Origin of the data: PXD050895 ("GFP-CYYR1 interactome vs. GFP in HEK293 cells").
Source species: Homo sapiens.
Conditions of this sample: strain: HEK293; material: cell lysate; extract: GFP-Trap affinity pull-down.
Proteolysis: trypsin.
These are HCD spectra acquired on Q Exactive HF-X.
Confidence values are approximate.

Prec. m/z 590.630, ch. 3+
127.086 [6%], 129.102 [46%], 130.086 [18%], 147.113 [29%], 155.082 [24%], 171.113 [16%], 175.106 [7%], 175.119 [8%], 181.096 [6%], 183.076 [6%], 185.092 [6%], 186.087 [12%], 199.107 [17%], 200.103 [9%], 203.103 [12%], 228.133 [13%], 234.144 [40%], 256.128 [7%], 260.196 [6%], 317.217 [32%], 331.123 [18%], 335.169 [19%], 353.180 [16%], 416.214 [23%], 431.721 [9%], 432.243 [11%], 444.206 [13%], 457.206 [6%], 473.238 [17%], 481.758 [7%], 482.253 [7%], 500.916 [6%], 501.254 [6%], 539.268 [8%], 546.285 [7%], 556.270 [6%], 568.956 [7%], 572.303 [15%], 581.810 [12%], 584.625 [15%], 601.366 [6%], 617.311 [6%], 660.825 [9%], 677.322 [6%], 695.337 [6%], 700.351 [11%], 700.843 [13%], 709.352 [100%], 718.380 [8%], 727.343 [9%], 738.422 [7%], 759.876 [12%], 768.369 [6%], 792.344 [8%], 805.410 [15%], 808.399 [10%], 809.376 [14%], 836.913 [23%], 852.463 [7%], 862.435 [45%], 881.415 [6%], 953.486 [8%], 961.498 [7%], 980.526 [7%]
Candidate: PGPTPSGTNVGSSGRSPSK, probability 99%
Explained intensity: 65%
Bond coverage: 13 of 18
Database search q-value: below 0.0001
Protein match: Protein transport protein Sec61 subunit beta (SEC61B, P60468)
Taxon: Homo sapiens
Neutral mass: 1768.868 Da
Fragment assignments:
- a2, 127.086
- y1-H2O, 129.102
- y1-NH3, 130.086
- y1, 147.113
- b2, 155.082
- internal PT-CO, 171.113
- internal PT-H2O, 181.096
- internal PS, 185.092
- internal PT, 199.107
- y2, 234.144
- internal GPT, 256.128
- b4-H2O, 335.169
- b4, 353.180
- y9++, 431.721
- internal PSGTN, 457.206
- y17+++, 539.268
- internal PSGTNV, 556.270
- prec-H2O+++, 584.625
- y13++, 617.311
- y14++, 660.825
- b8-H2O, 677.322
- b8, 695.337
- y15-H2O++, 700.351
- y15-NH3++, 700.843
- y15++, 709.352
- y7, 718.380
- y16++, 759.876
- b9-NH3, 792.344
- y8, 805.410
- y17++, 808.399
- b9, 809.376
- y18++, 836.913
- y9, 862.435
- y10, 961.498